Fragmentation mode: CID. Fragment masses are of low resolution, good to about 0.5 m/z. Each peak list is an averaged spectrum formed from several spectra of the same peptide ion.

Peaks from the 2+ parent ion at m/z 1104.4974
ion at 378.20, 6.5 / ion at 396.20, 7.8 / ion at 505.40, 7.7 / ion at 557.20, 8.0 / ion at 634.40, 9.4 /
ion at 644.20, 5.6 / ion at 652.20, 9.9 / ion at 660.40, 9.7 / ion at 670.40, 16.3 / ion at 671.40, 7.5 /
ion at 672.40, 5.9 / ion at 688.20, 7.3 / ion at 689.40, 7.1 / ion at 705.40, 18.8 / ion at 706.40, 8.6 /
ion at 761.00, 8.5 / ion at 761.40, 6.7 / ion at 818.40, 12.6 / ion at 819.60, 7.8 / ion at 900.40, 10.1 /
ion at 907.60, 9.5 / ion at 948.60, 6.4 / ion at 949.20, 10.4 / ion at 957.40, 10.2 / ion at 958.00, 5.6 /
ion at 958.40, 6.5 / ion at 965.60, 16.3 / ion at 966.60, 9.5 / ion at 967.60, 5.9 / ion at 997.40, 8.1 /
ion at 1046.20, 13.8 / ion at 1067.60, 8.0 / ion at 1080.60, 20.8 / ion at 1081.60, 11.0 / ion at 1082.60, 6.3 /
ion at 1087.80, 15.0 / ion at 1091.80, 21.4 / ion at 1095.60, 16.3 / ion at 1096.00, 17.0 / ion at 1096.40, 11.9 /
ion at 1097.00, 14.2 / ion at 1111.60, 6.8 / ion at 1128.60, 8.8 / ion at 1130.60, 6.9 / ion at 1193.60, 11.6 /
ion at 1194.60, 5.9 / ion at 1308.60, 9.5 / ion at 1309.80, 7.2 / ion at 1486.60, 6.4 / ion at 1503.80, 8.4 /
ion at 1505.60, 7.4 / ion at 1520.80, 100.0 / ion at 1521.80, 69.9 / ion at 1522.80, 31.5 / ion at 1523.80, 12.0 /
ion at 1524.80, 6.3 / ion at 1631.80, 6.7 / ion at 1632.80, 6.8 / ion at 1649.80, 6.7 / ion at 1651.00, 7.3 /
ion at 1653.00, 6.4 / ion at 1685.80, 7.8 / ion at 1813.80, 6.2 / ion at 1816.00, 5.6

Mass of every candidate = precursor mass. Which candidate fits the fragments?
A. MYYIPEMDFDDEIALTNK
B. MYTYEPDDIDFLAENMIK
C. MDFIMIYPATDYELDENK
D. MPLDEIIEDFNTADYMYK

Candidate B. For the b and y ions, the match counts are 3 for A, 17 for B, 3 for C and 1 for D.

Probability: 99%
Fragment assignments:
ion	m/z
b3-H2O	378.20
b3	396.20
y4	505.40
y5	634.40
a5	660.40
b5-H2O	670.40
b5-H2O isotope	671.40
b5	688.20
y6	705.40
y6 isotope	706.40
y13(2+)	761.00
y7	818.40
y7 isotope	819.60
b7	900.40
y16(2+)	957.40
y8	965.60
y8 isotope	966.60
b8-H2O	997.40
y9	1080.60
y9 isotope	1081.60
p-H2O(2+)	1095.60
b9	1128.60
y10	1193.60
y10 isotope	1194.60
y11	1308.60
b12 or y13-NH3	1503.80
y13	1520.80
y13 isotope	1521.80
y14-H2O	1631.80
y14	1649.80
y14 isotope	1651.00
b14-H2O	1685.80